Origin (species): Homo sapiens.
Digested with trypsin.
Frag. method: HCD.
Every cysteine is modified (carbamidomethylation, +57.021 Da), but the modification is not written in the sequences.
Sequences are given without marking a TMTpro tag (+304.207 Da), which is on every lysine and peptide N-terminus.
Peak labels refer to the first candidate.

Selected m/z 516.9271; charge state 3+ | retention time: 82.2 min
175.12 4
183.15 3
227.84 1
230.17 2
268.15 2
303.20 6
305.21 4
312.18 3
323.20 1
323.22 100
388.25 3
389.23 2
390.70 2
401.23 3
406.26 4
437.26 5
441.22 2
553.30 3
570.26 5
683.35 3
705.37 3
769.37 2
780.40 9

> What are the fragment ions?
y1 at 175.12 | y2 at 312.18 | y3 at 441.22 | y4 at 570.26 | y5 at 683.35 | y6 at 780.40 | y6++ at 390.70 | b1 at 406.26 | b2 at 553.30 | b4 at 769.37 | b4-CH4SO at 705.37 | whole tag at 305.21

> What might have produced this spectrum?
TM[Oxidation]TDPIEEHR (very high, 99%)